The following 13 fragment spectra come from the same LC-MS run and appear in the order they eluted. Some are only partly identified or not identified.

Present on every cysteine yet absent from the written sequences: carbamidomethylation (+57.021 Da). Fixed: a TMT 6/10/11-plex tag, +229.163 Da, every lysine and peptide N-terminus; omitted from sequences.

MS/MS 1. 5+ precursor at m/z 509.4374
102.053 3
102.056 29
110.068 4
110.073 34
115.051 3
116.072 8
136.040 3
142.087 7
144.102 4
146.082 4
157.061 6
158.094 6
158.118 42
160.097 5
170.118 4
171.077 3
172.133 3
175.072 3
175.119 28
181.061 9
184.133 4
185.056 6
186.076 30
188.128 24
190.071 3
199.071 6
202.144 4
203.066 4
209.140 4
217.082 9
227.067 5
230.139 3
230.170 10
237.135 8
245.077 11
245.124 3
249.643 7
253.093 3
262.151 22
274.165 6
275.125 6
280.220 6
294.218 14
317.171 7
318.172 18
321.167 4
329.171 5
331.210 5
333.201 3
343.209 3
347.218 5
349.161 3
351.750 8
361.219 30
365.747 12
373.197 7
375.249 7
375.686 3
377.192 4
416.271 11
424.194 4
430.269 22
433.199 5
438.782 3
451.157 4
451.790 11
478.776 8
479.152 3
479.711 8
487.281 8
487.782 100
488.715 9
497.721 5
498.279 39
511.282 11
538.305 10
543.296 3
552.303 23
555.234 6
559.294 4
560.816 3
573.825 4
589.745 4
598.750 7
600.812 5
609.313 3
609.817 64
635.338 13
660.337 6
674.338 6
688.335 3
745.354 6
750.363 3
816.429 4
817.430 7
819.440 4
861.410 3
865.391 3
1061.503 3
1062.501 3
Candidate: KE(+14.02)EDEDESDEDDHHVSR
Posterior probability: 0.75
Lower-ranked matches: KEE(+14.02)DEDESDEDDHHVSR, probability 0.10
The peaks do not settle the modification site.
Taxon: Mus musculus
Labelled peaks (best match): y1 = 175.119, y2 = 262.151, y3 = 361.219, y4 = 498.279, y4++ = 249.643, y5 = 635.338, y5++ = 318.172, y6 = 750.363, y6++ = 375.686, y7 = 865.391, y7++ = 433.199, y8++ = 497.721, y9++ = 555.234, y10++ = 598.750, b1++ = 294.218, b2++ = 365.747, b3++ = 430.269, b4++ = 487.782, b5++ = 552.303, b6++ = 609.817, b7++ = 674.338, y1-NH3 = 158.094, y2-NH3 = 245.124, y3-H2O = 343.209, y7-H2O++ = 424.194, y8-H2O++ = 488.715, y10-H2O++ = 589.745, b4-H2O++ = 478.776, b5-H2O++ = 543.296, b6-H2O++ = 600.812, SD-CO internal = 175.072, SD-H2O internal = 185.056, ES-H2O internal = 199.071, SD internal = 203.066, HV-CO internal = 209.140, ES internal = 217.082, ED-H2O internal = 227.067, HV internal = 237.135, ED internal = 245.077, DH internal = 253.093, HH internal = 275.125, imm E = 102.056, imm H = 110.073, intact tag = 230.170

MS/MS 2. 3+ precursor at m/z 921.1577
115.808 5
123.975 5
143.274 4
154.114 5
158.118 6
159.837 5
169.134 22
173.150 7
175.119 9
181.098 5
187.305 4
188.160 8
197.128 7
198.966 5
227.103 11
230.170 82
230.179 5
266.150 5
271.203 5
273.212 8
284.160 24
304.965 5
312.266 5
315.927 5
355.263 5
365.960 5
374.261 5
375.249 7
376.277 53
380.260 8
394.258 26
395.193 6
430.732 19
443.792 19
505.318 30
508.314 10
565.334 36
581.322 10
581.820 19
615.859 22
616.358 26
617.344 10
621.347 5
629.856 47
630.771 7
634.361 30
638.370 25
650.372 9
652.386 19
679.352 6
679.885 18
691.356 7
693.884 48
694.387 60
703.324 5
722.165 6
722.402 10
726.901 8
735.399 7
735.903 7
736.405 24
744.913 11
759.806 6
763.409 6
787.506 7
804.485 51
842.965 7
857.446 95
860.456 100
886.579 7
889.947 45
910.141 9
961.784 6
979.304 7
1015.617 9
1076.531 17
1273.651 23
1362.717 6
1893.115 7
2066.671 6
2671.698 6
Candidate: AKEVENEQTPVSEPEEEK at M+2
Posterior probability: 0.85
Lower-ranked matches: AKEVENEQ(+0.98)TPVSEPEEEK at M+1, probability 0.15
Deamidation and a 13C precursor both add about 1 Da.
Taxon: Mus musculus
Residues the ladder does not order: A1-E3, T9-V11, S12-E13
Labelled peaks (best match): y1 = 376.277, y2 = 505.318, y3 = 634.361, y4 = 763.409, y5 = 860.456, y5++ = 430.732, y7 = 1076.531, b3 = 787.506, b3++ = 394.258, b4 = 886.579, b4++ = 443.792, b5 = 1015.617, b5++ = 508.314, b6++ = 565.334, b7++ = 629.856, b8++ = 693.884, b7-NH3++ = 621.347, b9-H2O++ = 735.399, b9-NH3++ = 735.903, a1 = 273.212, PVS-H2O internal = 266.150, PVS internal = 284.160, intact tag = 230.170, b8++ 13C = 694.387, b9-NH3++ 13C = 736.405

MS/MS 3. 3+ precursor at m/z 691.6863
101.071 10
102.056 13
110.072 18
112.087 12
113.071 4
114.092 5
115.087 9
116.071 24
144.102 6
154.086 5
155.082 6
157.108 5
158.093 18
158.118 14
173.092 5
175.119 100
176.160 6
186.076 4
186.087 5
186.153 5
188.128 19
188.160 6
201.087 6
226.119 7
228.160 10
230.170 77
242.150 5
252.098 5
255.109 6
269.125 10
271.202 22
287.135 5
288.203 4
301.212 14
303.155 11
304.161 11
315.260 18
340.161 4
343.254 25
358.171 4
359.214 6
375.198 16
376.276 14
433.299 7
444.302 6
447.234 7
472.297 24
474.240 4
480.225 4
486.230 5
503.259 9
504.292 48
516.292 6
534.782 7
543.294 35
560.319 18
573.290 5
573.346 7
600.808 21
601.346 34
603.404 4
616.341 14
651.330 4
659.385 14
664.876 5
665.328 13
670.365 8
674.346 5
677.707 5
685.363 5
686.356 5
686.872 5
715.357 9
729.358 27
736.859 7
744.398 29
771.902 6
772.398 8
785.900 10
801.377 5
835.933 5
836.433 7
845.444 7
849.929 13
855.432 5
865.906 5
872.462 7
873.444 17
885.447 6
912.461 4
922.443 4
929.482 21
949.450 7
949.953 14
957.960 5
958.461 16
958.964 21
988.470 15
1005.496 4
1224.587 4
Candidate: LEEEE(+14.02)DRGQQLQAER
Posterior probability: 0.50
Lower-ranked matches: LEEE(+14.02)EDRGQQLQAER, probability 0.35
The peaks do not settle the modification site.
Taxon: Mus musculus
Labelled peaks (best match): y1 = 175.119, y2 = 304.161, y3 = 375.198, y4 = 503.259, y5 = 616.341, y6 = 744.398, y7 = 872.462, y8 = 929.482, y9++ = 543.294, y10++ = 600.808, y12++ = 736.859, y13++ = 801.377, y14++ = 865.906, b1 = 343.254, b2 = 472.297, b3 = 601.346, b5 = 873.444, b6 = 988.470, b9++ = 665.328, b10++ = 729.358, b11++ = 785.900, b12++ = 849.929, b13++ = 885.447, y1-H2O = 157.108, y1-NH3 = 158.093, y2-NH3 = 287.135, y3-NH3 = 358.171, y4-NH3 = 486.230, y8-NH3 = 912.461, y9-NH3++ = 534.782, b5-H2O = 855.432, a1 = 315.260, a2 = 444.302, a3 = 573.346, a5 = 845.444, AE-CO internal = 173.092, GQ internal = 186.087, AE internal = 201.087, QL internal = 242.150, imm Q = 101.071, imm E = 102.056, imm R-NH3 = 112.087, intact tag = 230.170

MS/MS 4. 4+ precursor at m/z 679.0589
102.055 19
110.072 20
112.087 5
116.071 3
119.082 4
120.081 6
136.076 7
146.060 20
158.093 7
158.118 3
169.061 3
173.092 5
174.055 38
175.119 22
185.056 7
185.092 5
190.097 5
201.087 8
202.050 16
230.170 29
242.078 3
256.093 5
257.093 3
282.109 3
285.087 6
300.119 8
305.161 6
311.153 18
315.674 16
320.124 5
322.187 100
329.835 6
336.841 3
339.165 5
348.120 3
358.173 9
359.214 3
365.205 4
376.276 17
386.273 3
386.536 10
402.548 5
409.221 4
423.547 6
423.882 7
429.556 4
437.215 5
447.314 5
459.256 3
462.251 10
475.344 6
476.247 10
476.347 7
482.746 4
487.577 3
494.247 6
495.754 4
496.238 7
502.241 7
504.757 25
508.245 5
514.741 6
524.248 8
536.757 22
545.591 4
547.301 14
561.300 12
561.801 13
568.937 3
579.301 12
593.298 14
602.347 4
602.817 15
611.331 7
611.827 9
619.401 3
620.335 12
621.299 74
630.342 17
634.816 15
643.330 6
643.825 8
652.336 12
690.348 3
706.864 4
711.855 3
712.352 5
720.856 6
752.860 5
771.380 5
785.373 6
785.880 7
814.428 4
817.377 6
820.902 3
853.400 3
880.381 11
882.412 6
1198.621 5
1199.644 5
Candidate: REDM(+15.99)THGLTW(+31.99)EAEGSDPSDFR
Posterior probability: 0.85
Mass error: +5.2 ppm
Taxon: Mus musculus
Residues the ladder does not order: E2-D3, M4-H6, G14-D16
Labelled peaks: y1 = 175.119, y2 = 322.187, y3 = 437.215, y4 = 524.248, y5 = 621.299, y5++ = 311.153, y8 = 880.381, b1 = 386.273, b3 = 630.342, b3++ = 315.674, b6++ = 508.245, b6+++ = 339.165, b7++ = 536.757, b7+++ = 358.173, b8++ = 593.298, b9++ = 643.825, b9+++ = 429.556, b10++ = 752.860, b10+++ = 502.241, b11++ = 817.377, b12+++ = 568.937, y1-NH3 = 158.093, y2-NH3 = 305.161, b5-CH4SO = 814.428, b9-H2O++ = 634.816, a3 = 602.347, EA-CO internal = 173.092, PS internal = 185.092, EA internal = 201.087, SDP-H2O internal = 282.109, SDP internal = 300.119, TW(+31.99) internal = 320.124, W(+31.99)E internal = 348.120, THGL internal = 409.221, imm E = 102.055, imm H = 110.072, imm R-NH3 = 112.087, imm F = 120.081, intact tag = 230.170

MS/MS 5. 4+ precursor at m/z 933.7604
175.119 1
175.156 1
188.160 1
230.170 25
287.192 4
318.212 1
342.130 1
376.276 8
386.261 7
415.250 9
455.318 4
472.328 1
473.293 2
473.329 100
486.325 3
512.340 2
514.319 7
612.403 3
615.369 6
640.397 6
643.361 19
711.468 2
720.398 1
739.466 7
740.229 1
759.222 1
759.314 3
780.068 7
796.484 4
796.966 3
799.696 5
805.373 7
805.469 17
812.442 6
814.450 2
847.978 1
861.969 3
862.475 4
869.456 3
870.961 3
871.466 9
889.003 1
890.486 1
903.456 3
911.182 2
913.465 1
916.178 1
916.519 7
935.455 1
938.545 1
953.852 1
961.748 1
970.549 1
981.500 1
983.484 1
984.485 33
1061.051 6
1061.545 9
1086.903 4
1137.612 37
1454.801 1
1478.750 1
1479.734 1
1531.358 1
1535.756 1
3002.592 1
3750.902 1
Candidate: GQVEPEDPKGQVGPEDPKGQVGPEDPK at M+2
Posterior probability: 0.99
Taxon: Mus musculus
Residues the ladder does not order: P5-E6, P8-Q11, P14-D16, P17-Q20, P23-D25
Labelled peaks: y1 = 376.276, y2 = 473.329, y5 = 814.450, y6 = 871.466, y7 = 970.549, y11++ = 805.469, y20+++ = 916.178, b1 = 287.192, b2 = 415.250, b3 = 514.319, b4 = 643.361, b6 = 869.456, b7 = 984.485, b11++ = 812.442, b12++ = 861.969, b13++ = 890.486, b16++ = 1061.051, b21+++ = 953.852, y2-H2O = 455.318, y9-H2O = 1137.612, a3 = 486.325, a4 = 615.369, PED internal = 342.130, PKG internal = 512.340, PKGQ internal = 640.397, PKGQV internal = 739.466, PKGQVG internal = 796.484, intact tag = 230.170, b12++ 13C = 862.475, y20+++ 13C = 916.519, b16++ 13C = 1061.545

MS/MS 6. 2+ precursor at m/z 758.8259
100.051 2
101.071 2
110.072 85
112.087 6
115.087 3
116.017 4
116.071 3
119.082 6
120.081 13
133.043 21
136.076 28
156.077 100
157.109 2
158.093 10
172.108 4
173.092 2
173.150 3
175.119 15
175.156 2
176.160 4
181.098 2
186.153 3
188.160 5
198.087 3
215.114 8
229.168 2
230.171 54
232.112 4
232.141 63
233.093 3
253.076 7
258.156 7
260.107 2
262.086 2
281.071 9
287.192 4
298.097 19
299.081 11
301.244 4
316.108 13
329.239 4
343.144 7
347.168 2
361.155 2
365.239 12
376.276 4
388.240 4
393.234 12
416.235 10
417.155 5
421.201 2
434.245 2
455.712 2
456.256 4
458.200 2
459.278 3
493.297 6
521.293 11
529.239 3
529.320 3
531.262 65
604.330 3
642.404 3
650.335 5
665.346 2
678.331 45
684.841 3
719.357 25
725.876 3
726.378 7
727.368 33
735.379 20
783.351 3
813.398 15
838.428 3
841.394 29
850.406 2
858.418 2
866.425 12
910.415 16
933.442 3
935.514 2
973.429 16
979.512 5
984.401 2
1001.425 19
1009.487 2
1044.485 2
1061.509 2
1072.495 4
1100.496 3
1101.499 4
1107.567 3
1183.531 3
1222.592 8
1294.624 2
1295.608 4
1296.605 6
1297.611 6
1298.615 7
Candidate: GEDFYCVTCH
Posterior probability: 0.99
Mass error: +3.1 ppm
Taxon: Mus musculus
Residues the ladder does not order: none
Labelled peaks: y1 = 156.077, y2 = 316.108, y3 = 417.155, b1 = 287.192, b2 = 416.235, b3 = 531.262, b4 = 678.331, b5 = 841.394, b6 = 1001.425, b7 = 1100.496, y2-H2O = 298.097, b8-H2O = 1183.531, a2 = 388.240, a4 = 650.335, a5 = 813.398, a6 = 973.429, a7 = 1072.495, CV-CO internal = 232.112, CV internal = 260.107, TC internal = 262.086, CVT-H2O internal = 343.144, CVT internal = 361.155, imm H = 110.072, imm F = 120.081, imm C(cam) = 133.043, imm Y = 136.076, intact tag = 230.171, b7 13C = 1101.499

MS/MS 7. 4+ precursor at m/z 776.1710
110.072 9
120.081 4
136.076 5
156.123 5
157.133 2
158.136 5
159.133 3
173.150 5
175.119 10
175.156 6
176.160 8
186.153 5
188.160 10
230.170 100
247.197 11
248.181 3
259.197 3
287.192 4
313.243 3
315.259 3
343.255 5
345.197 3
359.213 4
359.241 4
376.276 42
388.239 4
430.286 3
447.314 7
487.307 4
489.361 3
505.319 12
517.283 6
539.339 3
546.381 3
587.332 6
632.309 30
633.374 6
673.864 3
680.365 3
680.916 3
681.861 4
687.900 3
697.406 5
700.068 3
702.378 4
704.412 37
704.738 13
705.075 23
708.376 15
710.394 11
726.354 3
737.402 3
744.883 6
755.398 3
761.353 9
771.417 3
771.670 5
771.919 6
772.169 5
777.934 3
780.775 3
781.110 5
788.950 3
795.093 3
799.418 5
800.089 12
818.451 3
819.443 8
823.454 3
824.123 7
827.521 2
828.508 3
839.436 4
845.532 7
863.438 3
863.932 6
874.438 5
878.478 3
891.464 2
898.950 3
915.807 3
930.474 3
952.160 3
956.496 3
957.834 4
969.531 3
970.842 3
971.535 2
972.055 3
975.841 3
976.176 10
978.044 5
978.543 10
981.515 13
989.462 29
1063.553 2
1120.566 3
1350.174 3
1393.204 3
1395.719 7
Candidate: no reliable match

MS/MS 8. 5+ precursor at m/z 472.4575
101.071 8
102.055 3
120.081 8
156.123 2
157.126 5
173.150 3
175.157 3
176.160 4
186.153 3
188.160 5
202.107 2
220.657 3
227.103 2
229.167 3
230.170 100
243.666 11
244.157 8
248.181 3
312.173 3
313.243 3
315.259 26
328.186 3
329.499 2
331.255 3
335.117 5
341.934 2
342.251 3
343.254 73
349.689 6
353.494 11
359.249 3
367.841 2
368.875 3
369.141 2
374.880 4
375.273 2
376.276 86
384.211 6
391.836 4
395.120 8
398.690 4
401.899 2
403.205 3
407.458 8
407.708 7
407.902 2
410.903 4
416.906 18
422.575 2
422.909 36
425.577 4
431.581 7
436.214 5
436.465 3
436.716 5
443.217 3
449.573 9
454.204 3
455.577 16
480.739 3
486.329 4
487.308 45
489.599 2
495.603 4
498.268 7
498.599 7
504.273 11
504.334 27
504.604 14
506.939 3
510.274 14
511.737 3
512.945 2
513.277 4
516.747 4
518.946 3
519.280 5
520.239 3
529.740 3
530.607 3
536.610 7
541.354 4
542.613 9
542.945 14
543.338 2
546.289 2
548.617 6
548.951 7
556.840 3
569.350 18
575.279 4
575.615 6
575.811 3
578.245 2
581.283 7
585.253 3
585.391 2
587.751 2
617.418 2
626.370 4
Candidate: IPEGEKVDFDDIQK with a potassium ion in place of a proton (+37.956 Da); the site is not settled
Posterior probability: 0.90
Taxon: Mus musculus
Labelled peaks: y1 = 376.276, y2 = 504.334, y3 = 617.418, y5++ = 443.217, y6++ = 516.747, b1 = 343.254, b3 = 569.350, b4 = 626.370, b6++ = 556.840, y1-NH3 = 359.249, y2-NH3 = 487.308, y2-NH3++ = 244.157, a1 = 315.259, a3 = 541.354, imm Q = 101.071, imm E = 102.055, imm F = 120.081, intact tag = 230.170

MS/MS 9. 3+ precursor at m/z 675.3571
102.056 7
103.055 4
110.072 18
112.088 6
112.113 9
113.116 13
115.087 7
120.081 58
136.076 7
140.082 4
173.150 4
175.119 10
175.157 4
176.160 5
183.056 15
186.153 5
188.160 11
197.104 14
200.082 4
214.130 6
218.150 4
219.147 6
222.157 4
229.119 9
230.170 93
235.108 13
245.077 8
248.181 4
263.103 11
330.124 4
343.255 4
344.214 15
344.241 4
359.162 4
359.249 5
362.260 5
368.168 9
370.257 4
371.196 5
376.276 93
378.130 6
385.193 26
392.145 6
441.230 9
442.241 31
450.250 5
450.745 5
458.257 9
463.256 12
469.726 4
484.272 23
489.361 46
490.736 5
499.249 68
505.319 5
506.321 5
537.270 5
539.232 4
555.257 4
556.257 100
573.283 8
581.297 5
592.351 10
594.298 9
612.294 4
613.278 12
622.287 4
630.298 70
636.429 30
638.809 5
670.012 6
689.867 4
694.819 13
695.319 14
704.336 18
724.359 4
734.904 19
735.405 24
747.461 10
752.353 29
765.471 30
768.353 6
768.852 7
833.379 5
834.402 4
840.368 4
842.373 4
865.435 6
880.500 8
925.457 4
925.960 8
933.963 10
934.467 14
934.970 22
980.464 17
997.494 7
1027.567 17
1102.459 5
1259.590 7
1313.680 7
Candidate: no peptide assigned

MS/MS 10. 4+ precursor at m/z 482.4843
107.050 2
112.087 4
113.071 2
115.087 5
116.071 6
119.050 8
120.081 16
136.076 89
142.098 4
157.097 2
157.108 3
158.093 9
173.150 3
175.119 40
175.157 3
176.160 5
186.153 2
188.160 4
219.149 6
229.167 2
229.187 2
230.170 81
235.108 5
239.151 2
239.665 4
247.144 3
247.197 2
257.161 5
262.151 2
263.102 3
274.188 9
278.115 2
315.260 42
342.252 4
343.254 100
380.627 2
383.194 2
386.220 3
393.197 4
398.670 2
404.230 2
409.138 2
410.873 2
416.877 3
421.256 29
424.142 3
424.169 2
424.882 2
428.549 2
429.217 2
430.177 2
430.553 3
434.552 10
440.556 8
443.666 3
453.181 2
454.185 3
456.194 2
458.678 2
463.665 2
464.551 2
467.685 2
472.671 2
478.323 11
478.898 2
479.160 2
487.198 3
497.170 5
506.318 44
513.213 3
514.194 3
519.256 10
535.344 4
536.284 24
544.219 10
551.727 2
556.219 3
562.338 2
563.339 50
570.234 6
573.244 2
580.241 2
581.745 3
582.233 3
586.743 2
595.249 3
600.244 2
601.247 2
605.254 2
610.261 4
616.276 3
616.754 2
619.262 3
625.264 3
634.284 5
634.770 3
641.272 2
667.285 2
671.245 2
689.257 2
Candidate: LYGPSSVSFADDFVR and a calcium ion in place of two protons (+37.947 Da), position not fixed by the fragments
Posterior probability: 0.90
Taxon: Mus musculus
Labelled peaks: y1 = 175.119, y2 = 274.188, y3 = 421.256, y4 = 536.284, y5 = 689.257, y7++ = 454.185, b1 = 343.254, b2 = 506.318, b3 = 563.339, y1-H2O = 157.108, y1-NH3 = 158.093, y2-NH3 = 257.161, y3-NH3 = 404.230, y4-NH3 = 519.256, y5-H2O = 671.245, y10-H2O++ = 581.745, y10-NH3++ = 582.233, y11-H2O++ = 625.264, a1 = 315.260, a2 = 478.323, a3 = 535.344, FV-CO internal = 219.149, SF internal = 235.108, FV internal = 247.144, DF internal = 263.102, imm R-NH3 = 112.087, imm F = 120.081, imm Y = 136.076, intact tag = 230.170

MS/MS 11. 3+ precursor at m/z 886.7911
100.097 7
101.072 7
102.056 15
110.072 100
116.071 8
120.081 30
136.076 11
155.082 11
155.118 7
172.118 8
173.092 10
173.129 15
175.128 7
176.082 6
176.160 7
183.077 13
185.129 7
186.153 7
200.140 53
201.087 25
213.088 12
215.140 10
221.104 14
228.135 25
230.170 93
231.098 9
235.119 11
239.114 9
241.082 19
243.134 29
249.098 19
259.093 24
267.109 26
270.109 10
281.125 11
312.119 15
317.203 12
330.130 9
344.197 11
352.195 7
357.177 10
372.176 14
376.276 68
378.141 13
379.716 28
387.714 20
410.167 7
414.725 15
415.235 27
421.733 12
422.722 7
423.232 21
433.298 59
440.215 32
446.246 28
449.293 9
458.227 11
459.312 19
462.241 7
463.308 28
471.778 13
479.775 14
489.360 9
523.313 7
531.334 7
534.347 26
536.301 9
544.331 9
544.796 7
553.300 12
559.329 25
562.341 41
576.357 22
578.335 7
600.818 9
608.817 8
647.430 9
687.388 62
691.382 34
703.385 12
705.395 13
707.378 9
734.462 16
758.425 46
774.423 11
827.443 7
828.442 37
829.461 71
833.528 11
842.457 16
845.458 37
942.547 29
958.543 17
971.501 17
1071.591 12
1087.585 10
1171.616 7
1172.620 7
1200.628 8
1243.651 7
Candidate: SELQASLEEAEASLE(+14.02)HEEGK
Posterior probability: 0.65
Lower-ranked matches: SELQASLEEAEASLEHE(+14.02)EGK, probability 0.25
The peaks do not settle the modification site.
Taxon: Mus musculus
Labelled peaks (best match): y1 = 376.276, y2 = 433.298, y3 = 562.341, y4 = 691.382, y5 = 828.442, y5++ = 414.725, y6 = 971.501, y8 = 1171.616, b1 = 317.203, b2 = 446.246, b3 = 559.329, b4 = 687.388, b5 = 758.425, b6 = 845.458, b7 = 958.543, b8 = 1087.585, y3-H2O = 544.331, b6-H2O = 827.443, a3 = 531.334, EEA-H2O internal = 312.119, EEA internal = 330.130, LEE internal = 372.176, E(+14.02)HE internal = 410.167, imm Q = 101.072, imm E = 102.056, imm H = 110.072, intact tag = 230.170, y8 13C = 1172.620

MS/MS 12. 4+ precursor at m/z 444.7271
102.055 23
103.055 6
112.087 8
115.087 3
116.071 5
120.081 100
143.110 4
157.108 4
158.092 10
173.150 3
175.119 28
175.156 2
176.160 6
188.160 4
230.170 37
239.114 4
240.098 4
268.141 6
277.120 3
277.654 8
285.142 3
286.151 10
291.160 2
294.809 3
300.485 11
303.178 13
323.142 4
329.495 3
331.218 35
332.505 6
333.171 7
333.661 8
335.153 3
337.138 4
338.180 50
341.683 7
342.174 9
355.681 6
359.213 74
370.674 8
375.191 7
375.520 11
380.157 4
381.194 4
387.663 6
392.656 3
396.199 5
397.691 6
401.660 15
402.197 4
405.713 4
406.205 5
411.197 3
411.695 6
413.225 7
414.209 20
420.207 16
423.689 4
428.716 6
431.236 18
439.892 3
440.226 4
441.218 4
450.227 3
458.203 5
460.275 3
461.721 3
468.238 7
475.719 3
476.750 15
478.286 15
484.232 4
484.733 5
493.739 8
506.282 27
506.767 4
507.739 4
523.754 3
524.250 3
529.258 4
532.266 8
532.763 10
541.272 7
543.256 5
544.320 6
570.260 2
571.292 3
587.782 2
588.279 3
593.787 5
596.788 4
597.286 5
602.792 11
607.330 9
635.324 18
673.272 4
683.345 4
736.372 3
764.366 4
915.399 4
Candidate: none found

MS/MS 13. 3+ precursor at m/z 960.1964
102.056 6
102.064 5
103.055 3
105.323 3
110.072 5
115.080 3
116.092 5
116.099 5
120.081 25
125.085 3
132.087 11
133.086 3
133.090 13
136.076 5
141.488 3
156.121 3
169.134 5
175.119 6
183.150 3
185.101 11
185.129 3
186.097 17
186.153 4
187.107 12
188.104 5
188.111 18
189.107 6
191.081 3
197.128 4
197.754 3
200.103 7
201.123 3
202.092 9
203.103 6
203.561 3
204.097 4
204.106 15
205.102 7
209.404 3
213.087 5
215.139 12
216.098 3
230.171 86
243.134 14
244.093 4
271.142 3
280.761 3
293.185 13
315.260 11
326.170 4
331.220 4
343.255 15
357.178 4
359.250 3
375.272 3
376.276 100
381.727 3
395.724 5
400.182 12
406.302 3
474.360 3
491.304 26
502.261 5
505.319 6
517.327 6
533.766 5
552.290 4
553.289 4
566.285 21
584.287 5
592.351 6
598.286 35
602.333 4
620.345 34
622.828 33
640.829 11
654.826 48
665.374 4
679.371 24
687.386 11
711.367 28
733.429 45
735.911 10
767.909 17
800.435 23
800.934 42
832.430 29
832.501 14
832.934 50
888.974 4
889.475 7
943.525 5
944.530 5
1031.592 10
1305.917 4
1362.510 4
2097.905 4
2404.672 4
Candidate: RQFEM(+15.99)EELILELAAQVLEDK
Posterior probability: 0.99
Mass error: +3.8 ppm
Taxon: Mus musculus
Residues the ladder does not order: R1-E4, M5-E6, A14-Q15
Labelled peaks: y1 = 376.276, y2 = 491.304, y3 = 620.345, y4 = 733.429, y5 = 832.501, y7 = 1031.592, b4++ = 395.724, b6++ = 533.766, b7++ = 598.286, b8++ = 654.826, b9++ = 711.367, b10++ = 767.909, b11++ = 832.430, b12++ = 888.974, y1-NH3 = 359.250, y3-H2O = 602.333, y6-NH3 = 943.525, AAQ internal = 271.142, imm E = 102.056, imm F = 120.081, intact tag = 230.171, b11++ 13C = 832.934, b12++ 13C = 889.475, y6-NH3 13C = 944.530

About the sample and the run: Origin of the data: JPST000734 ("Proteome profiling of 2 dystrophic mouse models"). Sample source (organism): Mus musculus. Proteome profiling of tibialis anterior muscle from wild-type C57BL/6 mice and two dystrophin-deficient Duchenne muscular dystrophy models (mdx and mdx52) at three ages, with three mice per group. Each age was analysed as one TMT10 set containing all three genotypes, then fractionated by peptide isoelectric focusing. Recorded for this sample: strain: C57BL/6 background; material: tibialis anterior muscle; health: mixed: healthy and Duchenne muscular dystrophy models; time: 16 weeks of age; multiplexed genotypes: wild type, mdx, mdx52 (3 mice each); fraction: IEF fraction 31. The enzyme used for digestion was trypsin. Fragmentation by HCD; spectra measured on Q Exactive.